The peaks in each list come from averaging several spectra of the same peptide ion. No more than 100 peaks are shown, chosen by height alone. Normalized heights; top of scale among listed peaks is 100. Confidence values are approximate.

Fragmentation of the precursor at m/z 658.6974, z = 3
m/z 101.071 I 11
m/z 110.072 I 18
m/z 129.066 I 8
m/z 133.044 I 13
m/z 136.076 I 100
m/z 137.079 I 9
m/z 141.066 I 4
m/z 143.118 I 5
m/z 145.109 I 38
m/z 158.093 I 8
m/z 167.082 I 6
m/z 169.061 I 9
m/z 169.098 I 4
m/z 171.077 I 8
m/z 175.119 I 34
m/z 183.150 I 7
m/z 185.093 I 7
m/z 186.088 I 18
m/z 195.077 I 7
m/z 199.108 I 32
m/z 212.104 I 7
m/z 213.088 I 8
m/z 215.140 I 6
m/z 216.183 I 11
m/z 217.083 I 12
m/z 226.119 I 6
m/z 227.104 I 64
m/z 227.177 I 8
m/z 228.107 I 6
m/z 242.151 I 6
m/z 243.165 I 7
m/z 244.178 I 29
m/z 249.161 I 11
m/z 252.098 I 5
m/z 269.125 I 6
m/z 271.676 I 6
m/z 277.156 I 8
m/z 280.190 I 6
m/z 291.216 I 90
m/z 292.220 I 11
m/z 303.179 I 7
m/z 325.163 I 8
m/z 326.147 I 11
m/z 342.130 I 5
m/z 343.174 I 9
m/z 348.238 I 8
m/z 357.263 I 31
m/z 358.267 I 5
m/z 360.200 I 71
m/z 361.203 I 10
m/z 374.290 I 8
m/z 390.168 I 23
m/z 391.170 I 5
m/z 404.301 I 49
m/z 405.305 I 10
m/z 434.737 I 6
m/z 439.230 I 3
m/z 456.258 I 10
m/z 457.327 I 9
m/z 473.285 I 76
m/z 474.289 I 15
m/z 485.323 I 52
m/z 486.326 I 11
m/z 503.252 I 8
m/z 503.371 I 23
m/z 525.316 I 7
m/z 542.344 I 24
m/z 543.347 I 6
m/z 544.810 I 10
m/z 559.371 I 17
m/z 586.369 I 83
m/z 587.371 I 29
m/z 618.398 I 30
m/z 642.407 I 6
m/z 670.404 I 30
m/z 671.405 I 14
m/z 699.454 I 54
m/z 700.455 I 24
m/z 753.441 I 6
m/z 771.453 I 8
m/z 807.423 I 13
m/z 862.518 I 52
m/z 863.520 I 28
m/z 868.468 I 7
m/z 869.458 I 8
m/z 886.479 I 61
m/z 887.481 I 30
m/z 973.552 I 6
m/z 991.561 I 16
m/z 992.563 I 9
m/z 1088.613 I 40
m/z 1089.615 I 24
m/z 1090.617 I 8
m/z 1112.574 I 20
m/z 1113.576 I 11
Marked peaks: 175.119 (y1 +R), 303.179 (y2 +Q), 360.200 (y3 +G), 473.285 (y4 +L), 586.369 (y5 +L), 699.454 (y6 +L), 862.518 (y7 +Y), 991.561 (y8 +E), 1088.613 (y9 +P), 544.810 (y9 2+), 244.178 (b1 +(+144.10)-V), 357.263 (b2 +I), 485.323 (b3 +Q), 542.344 (b4 +G), 670.404 (b5 +Q), 771.453 (b6 +T), 886.479 (b7 +D), 1112.574 (b9 +PE), 158.093 (y1-NH3), 343.174 (y3-NH3), 456.258 (y4-NH3), 973.552 (y8-H2O), 525.316 (b4-NH3), 753.441 (b6-H2O), 868.468 (b7-H2O), 869.458 (b7-NH3), 216.183 (a1), 457.327 (a3), 642.407 (a5), 185.093 (int(DP-CO)), 186.088 (int(QG)), 199.108 (int(PE-CO)), 213.088 (int(DP)), 217.083 (int(TD)), 227.104 (int(PE)), 227.177 (int(LL)), 242.151 (int(IQ)), 249.161 (int(YL-CO)), 277.156 (int(YL)), 342.130 (int(DPE)), 390.168 (int(PEY)), 503.252 (int(PEYL)), 101.071 (Imm-Q), 136.076 (Imm-Y), 145.109 (tag ion), 137.079 (Imm-Y 13C), 228.107 (int(PE) 13C), 358.267 (b2 13C), 361.203 (y3 13C), 391.170 (int(PEY) 13C), 474.289 (y4 13C), 486.326 (b3 13C), 543.347 (b4 13C), 587.371 (y5 13C), 671.405 (b5 13C), 700.455 (y6 13C), 863.520 (y7 13C), 887.481 (b7 13C), 992.563 (y8 13C), 1089.615 (y9 13C), 1090.617 (y9 13C2), 1113.576 (b9 13C)
Rank 1: (+144.10)-VIQGQTDPEYLLLGQR
ID confidence: very strong
Alternative assignments: nothing close
Modifications: an iTRAQ 4-plex tag on the N-terminus
Matched intensity: 76%
Cleavages seen: 15 of 15

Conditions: The sample was taken from Plasmodium falciparum. Fragmentation technique: HCD.